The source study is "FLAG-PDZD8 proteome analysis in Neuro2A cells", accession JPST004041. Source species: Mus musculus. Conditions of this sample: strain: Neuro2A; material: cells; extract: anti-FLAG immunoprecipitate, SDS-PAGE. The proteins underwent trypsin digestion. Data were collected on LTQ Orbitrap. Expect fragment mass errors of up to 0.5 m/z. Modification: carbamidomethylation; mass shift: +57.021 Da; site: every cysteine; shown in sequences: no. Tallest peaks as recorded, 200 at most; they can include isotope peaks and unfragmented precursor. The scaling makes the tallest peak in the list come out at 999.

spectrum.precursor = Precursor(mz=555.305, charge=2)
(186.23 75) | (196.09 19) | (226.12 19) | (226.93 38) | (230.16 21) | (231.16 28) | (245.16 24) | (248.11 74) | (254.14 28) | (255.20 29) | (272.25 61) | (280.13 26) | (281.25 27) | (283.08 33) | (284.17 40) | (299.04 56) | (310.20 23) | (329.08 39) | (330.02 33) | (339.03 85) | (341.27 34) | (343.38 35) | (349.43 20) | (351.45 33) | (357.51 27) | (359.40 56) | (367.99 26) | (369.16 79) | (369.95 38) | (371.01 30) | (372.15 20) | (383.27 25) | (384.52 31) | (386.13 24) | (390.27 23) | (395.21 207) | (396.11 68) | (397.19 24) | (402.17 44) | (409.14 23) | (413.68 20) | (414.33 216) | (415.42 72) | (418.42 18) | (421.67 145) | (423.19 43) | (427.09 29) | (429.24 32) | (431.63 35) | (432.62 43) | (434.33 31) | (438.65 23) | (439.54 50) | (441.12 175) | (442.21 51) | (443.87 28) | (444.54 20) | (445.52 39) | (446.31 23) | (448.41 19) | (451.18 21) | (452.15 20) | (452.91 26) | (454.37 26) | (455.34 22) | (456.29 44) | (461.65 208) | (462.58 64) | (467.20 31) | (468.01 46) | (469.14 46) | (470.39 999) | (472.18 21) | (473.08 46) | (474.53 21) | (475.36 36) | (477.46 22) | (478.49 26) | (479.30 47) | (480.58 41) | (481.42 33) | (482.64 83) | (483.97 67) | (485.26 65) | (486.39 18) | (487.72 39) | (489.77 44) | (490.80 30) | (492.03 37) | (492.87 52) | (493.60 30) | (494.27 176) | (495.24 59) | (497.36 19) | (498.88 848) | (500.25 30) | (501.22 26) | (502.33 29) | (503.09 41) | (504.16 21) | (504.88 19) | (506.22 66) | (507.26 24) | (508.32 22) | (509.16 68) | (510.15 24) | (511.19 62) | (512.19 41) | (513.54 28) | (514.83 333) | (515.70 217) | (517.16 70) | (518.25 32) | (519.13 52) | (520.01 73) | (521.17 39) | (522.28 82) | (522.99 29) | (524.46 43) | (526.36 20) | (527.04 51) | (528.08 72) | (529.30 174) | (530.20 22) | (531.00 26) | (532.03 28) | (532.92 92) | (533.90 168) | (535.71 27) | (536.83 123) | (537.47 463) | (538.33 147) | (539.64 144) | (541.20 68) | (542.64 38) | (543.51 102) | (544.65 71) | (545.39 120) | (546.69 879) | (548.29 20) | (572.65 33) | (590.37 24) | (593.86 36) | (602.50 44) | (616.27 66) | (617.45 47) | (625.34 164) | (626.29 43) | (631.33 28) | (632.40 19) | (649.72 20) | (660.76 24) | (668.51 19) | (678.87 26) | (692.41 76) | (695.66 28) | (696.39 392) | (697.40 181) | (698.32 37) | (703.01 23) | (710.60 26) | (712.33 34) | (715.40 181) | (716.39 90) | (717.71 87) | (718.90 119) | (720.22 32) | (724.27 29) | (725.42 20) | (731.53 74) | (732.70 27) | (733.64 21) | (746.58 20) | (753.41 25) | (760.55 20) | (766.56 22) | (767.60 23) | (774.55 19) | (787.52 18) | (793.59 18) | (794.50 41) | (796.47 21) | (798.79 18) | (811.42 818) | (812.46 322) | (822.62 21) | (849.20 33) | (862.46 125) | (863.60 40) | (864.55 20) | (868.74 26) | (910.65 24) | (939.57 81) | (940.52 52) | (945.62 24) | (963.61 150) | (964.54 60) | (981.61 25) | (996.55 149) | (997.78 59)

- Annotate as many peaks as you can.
  395.21 = y3+; 494.27 = y4+; 625.34 = y5+; 696.39 = y6+; 811.42 = y7+; 939.57 = y8+; 470.39 = y8++; 996.55 = y9+; 498.88 = y9++; 414.33 = b4+; 485.26 = b5+; 715.40 = b7+; 862.46 = b8+; 963.61 = b9+; 281.25 = b3-H2O+; 546.69 = p-H2O++; 396.11 = y3+ 13C; 415.42 = b4+ 13C; 486.39 = b5+ 13C; 495.24 = y4+ 13C; 626.29 = y5+ 13C; 716.39 = b7+ 13C; 812.46 = y7+ 13C; 863.60 = b8+ 13C; 940.52 = y8+ 13C; 964.54 = b9+ 13C

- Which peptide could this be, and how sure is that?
  LGKDAMVFTK (99%)

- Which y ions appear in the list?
  y3, y4, y5, y6, y7, y8 and y9.

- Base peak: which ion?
  The annotation at m/z 470.39 is y8++, which stands for the last 8 residues (KDAMVFTK), charge 2+.